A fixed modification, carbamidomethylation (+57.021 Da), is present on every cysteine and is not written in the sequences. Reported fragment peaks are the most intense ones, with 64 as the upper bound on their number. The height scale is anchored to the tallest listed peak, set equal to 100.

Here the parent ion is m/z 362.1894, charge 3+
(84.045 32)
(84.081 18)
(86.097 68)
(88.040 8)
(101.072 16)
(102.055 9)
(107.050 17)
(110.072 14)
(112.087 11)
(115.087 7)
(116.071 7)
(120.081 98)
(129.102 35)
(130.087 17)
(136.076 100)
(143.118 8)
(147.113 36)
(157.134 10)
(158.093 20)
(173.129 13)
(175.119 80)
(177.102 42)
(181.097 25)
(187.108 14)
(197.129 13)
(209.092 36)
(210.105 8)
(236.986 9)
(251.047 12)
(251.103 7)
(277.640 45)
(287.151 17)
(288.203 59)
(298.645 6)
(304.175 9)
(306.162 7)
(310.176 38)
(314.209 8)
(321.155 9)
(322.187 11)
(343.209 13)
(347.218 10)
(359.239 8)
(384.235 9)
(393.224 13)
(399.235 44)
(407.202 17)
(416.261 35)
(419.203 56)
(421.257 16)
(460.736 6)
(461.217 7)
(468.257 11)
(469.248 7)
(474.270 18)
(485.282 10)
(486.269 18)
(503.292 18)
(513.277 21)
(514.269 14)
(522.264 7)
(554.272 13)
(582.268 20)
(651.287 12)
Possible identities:
- FRDYSQLR, secure
Calculated mass: 1083.5461 Da
Error: +0.2 ppm
Bonds covered: 7 of 7
Protein's organism: Frankia alni
Measured neutral mass: 1083.546 Da
Residues whose order the peaks leave open: none
Peak identities: 84.045 (imm Q-NH3), 86.097 (imm L/I), 88.040 (imm D), 101.072 (imm Q), 112.087 (imm R-NH3), 120.081 (imm F), 136.076 (imm Y), 158.093 (y1-NH3), 175.119 (y1), 210.105 (b3++), 251.103 (internal YS), 287.151 (b2-NH3), 288.203 (y2), 304.175 (b2), 399.235 (y3-NH3), 416.261 (y3), 419.203 (b3), 460.736 (y7-NH3++), 469.248 (y7++), 485.282 (y4-H2O), 486.269 (y4-NH3), 503.292 (y4), 554.272 (a4), 582.268 (b4), 651.287 (b5-H2O)

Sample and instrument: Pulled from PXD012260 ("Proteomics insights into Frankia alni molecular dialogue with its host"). The sample was taken from Frankia alni ACN14a. Experimental condition: strain: ACN14a. The protease used was trypsin. Instrument | Q Exactive.